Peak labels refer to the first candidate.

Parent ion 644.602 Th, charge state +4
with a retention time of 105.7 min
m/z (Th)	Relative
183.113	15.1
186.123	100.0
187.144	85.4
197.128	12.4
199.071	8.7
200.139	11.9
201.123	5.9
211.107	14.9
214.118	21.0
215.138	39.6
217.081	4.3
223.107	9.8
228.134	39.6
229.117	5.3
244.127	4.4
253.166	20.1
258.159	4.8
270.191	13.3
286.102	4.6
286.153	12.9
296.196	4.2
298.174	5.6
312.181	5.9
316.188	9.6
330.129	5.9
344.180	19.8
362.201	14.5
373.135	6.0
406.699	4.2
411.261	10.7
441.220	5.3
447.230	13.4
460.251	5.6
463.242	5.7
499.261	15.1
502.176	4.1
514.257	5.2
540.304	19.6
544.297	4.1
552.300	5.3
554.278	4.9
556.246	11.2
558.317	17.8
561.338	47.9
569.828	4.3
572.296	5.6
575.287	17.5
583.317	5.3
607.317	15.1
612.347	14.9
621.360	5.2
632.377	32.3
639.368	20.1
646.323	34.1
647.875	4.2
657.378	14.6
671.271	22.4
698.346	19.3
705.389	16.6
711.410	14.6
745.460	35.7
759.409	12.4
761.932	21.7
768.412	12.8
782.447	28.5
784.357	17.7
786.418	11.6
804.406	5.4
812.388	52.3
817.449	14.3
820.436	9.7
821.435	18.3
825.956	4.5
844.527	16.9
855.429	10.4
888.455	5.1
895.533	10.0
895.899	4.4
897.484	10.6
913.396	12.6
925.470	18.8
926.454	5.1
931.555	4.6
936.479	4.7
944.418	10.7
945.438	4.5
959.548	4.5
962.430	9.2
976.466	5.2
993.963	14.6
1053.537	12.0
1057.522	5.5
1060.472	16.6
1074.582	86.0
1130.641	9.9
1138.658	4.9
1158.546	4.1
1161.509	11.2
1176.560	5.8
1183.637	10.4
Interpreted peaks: y4 at 362.201, y5 at 499.261, y6 at 612.347, y7 at 711.410, y8 at 782.447, y9 at 895.533, y11 at 1138.658, y11^2 at 569.828, y13^2 at 647.875, y14^2 at 705.389, y15^2 at 761.932, y16^2 at 825.956, y23^3 at 821.435, b2 at 270.191, b5 at 583.317, b6 at 698.346, b7 at 812.388, b7^2 at 406.699, b8 at 925.470, b8^2 at 463.242, b9 at 1053.537, b16^2 at 897.484, y13-NH3^2 at 639.368, y16-NH3^2 at 817.449, b2-NH3 at 253.166, b16-H2O^2 at 888.455
Top hit: LRPSEDNLQLDGVDKIAVLHGGTK
Confidence in the match: confident
Formula: C111H187N33O37 | Calculated monoisotopic mass: 2574.3766 Da | Intensity explained: 25% | Bonds covered: 16 of 23 | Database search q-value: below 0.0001 | Source protein: Endoplasmic reticulum transmembrane helix translocase (SPF1, P39986) | Protein's organism: Saccharomyces cerevisiae

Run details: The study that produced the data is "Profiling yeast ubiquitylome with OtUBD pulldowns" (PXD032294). The origin of the sample is Saccharomyces cerevisiae. Sample conditions: material: whole cell lysate, affinity pulldown eluate; medium: YPD; time: mid-exponential phase. Enzymatic digestion was performed using trypsin. Acquired on Q Exactive.